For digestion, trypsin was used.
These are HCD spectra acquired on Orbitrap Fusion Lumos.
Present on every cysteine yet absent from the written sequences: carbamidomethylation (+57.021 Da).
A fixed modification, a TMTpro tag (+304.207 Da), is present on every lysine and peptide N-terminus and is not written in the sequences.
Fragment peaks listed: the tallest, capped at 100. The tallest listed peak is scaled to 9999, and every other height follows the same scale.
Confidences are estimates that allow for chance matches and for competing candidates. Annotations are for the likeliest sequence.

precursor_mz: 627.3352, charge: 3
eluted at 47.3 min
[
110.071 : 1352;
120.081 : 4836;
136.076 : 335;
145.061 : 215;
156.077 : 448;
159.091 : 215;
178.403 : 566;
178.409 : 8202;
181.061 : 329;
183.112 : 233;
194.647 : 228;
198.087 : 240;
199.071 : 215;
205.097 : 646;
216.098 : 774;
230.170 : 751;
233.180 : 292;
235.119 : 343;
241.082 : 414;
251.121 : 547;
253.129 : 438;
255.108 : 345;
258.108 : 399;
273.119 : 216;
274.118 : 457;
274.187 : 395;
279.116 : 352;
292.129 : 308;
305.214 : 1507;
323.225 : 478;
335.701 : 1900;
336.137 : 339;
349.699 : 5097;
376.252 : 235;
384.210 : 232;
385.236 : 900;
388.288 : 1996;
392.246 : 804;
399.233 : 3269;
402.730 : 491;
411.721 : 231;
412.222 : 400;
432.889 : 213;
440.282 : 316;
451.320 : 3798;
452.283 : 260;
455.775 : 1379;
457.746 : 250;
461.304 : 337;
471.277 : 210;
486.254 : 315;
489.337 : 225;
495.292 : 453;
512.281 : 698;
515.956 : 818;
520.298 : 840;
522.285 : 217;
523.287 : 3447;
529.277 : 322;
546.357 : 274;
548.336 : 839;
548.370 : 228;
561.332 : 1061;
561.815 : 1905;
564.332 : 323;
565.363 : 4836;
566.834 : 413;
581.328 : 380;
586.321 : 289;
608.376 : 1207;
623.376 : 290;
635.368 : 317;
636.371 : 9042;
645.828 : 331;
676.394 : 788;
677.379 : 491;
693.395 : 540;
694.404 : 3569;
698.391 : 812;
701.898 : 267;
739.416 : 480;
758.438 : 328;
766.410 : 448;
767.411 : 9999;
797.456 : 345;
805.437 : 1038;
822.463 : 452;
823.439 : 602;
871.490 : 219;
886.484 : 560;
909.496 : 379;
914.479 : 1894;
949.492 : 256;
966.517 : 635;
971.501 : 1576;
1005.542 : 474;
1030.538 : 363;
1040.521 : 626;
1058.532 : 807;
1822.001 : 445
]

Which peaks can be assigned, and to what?
451.32 y1 | 565.36 y2 | 694.40 y3 | 822.46 y4 | 909.50 y5 | 966.52 y6 | 392.25 b1 | 523.29 b2 | 636.37 b3 | 767.41 b4 | 914.48 b5 | 971.50 b6 | 1058.53 b7 | 548.34 y2-NH3 | 676.39 y3-H2O | 677.38 y3-NH3 | 805.44 y4-NH3 | 402.73 y4-H2O 2+ | 949.49 y6-NH3 | 1040.52 b7-H2O | 495.29 a2 | 608.38 a3 | 739.42 a4 | 886.48 a5 | 1030.54 a7 | 145.06 internal-GS | 198.09 internal-SQ-H2O | 205.10 internal-FG | 216.10 internal-SQ | 251.12 internal-MF-CO | 255.11 internal-GSQ-H2O | 258.11 internal-QE | 273.12 internal-GSQ | 274.12 internal-FGS-H2O | 279.12 internal-MF | 292.13 internal-FGS | 336.14 internal-MFG | 120.08 F immonium | 305.21 whole tag

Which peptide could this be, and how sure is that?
{"SMIMFGSQENK": "near certain, 99%"}